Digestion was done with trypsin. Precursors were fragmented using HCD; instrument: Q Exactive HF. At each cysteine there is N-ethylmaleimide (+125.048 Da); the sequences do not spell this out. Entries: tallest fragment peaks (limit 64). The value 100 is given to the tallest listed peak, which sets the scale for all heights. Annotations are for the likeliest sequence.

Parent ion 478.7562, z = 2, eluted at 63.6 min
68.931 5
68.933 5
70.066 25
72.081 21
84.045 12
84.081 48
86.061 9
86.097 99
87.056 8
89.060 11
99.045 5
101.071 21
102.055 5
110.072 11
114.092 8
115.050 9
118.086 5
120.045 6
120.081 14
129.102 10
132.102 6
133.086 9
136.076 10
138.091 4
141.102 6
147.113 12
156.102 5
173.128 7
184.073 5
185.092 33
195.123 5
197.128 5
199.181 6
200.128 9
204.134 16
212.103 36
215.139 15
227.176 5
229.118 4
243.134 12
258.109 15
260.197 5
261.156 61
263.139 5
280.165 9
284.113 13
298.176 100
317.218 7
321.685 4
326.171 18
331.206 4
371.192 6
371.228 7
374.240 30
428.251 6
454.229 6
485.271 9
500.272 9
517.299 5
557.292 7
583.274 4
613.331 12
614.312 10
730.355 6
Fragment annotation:
- imm L/I, 86.097
- b2, 261.156
- b3, 374.240
- imm F, 120.081
- imm E-H2O, 84.045
- b4-H2O, 485.271
- y3, 454.229
- imm E, 102.055
- y4, 583.274
Possible peptides:
1) FLLEACK[Label:13C(6)15N(2)] (confidence 0.35)
Measured neutral mass: 955.498 Da